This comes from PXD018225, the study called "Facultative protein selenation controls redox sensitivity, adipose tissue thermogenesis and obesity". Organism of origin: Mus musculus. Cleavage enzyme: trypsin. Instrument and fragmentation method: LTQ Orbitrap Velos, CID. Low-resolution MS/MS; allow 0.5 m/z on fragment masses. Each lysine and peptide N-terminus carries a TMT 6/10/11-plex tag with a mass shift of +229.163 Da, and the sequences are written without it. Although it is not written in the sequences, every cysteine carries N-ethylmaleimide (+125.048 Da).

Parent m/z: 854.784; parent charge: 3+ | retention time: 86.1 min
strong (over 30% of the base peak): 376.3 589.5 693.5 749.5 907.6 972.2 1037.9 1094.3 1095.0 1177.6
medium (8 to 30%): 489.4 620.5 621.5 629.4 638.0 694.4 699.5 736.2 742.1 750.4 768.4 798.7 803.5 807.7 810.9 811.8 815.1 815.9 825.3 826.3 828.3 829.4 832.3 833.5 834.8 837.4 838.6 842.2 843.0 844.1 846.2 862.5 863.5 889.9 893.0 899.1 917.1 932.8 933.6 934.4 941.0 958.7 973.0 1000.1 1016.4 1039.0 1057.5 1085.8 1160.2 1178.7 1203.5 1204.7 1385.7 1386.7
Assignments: 376.3 [y1], 489.4 [y2], 749.5 [y4], 862.5 [y5], 933.6 [y6], 1177.6 [y8], 589.5 [y8++], 629.4 [b9++], 1385.7 [b10], 693.5 [b10++], 742.1 [b11++], 907.6 [b14++], 972.2 [b15++], 1037.9 [b16++], 1094.3 [b17++], 620.5 [y3 or b9-H2O++], 750.4 [y4 isotope], 863.5 [y5 isotope], 1178.7 [y8 isotope], 1386.7 [b10 isotope]
ID: HAAATFCSNQPFALEMIK [99%]
Elemental formula: C110[13C]8H182N26[15N]2O31S2
Calculated monoisotopic mass: 2561.3176 Da
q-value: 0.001
Source protein: Rho guanine nucleotide exchange factor 12 (Arhgef12, Q8R4H2)
Observed mass: 2561.330 Da
Order not shown by the fragments: H1-N9